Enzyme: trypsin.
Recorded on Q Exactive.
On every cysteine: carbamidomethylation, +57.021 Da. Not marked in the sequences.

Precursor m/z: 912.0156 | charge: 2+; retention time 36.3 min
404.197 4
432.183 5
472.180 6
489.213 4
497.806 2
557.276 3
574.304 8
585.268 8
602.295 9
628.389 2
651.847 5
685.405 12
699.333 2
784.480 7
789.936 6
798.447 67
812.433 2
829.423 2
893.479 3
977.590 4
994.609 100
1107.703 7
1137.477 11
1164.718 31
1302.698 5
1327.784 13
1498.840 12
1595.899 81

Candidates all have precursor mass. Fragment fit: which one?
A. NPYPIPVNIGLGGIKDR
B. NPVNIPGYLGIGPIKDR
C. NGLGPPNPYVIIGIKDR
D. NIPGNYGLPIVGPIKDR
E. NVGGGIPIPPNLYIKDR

Answer: D
The matched b and y ions number 0 for A, 2 for B, 0 for C, 12 for D and 0 for E.

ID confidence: firm, 99%
Peaks accounted for:
489.213  internal PGNYG
497.806  y9++
602.295  internal PGNYGL
628.389  y5
685.405  y6
784.480  y7
789.936  y15-NH3++
798.447  y15++
829.423  b8
977.590  y9-NH3
994.609  y9
1107.703  y10
1164.718  y11
1327.784  y12
1498.840  y14
1595.899  y15